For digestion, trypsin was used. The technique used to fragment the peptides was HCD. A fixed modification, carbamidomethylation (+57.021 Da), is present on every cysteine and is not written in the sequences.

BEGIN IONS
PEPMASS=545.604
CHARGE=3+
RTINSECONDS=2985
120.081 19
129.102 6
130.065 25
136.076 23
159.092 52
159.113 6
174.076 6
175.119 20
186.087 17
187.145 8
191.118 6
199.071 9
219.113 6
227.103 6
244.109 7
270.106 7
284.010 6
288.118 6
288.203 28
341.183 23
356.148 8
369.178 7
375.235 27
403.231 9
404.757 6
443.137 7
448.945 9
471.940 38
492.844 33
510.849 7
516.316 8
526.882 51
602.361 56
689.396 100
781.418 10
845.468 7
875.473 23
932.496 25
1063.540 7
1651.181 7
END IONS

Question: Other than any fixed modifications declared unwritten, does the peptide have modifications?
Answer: No, there is none to report.

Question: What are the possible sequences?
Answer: ESAVGQMGWSGGLSLR 99%

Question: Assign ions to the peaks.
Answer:
mz,ion
159.092,imm W
175.119,y_1
186.087,GQ internal
199.071,b_2-H2O
244.109,GW internal
270.106,b_3-H2O
288.118,b_3
288.203,y_2
369.178,b_4-H2O
375.235,y_3
602.361,y_6
689.396,y_7
875.473,y_8
932.496,y_9
1063.540,y_10

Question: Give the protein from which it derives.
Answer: 182 kDa tankyrase-1-binding protein (TNKS1BP1, Q9C0C2), residues 1186 to 1201.